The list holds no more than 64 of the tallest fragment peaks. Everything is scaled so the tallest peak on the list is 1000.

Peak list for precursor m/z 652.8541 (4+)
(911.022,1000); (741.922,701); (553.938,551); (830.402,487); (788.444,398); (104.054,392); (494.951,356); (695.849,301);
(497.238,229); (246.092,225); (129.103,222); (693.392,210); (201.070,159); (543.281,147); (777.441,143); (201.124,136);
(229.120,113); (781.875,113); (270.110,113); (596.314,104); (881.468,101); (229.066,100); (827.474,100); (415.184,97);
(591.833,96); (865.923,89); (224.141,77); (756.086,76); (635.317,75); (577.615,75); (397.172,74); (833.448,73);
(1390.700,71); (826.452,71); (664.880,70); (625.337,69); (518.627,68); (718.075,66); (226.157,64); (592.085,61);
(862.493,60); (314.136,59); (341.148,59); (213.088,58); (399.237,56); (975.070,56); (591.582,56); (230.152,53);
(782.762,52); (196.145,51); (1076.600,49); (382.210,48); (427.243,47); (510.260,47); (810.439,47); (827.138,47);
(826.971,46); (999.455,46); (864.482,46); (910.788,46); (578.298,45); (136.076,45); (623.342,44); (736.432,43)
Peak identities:
y17++ 911.022
y13++ 741.922
y22+++ 788.444
immonium M 104.054
y13+++ 494.951
b2 246.092
y12++ 693.392
int(PDTTK) 543.281
y14++ 777.441
int(SL) 201.124
b2-NH3 229.066
int(PDTT) 415.184
y22++++ iso1 591.833
y21+++ 756.086
y23+++ 826.452
y11++ 664.880
y14+++ 518.627
int(KP) 226.157
y22++++ iso2 592.085
y16++ 862.493
int(PDT) 314.136
int(PD) 213.088
int(EIR) 399.237
y18++ 975.070
y22++++ 591.582
int(TK) 230.152
y15++ 826.971
Best candidate: MNPDTTKPAVAPGSLEEALLEIRR, high
Chemical formula: C112H190N32O37S | Theoretical neutral mass: 2607.3690 Da | Error: +7.0 ppm | Bond coverage: 11 of 23 | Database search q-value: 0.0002 | Neutral mass: 2607.387 Da | Order not fixed by the main ion series: D4-T6, S14-R24

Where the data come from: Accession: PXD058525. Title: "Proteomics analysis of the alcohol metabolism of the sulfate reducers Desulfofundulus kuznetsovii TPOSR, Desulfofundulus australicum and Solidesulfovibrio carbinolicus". The sample: material: cells; genotype: wild type; treatment: electron donor: ethanol; dose: 20 mM; medium: sulfate basal medium with cobalt and vitamin B12; time: mid-exponential phase. Digestion protease: trypsin. Acquired on Orbitrap Exploris 480 with HCD.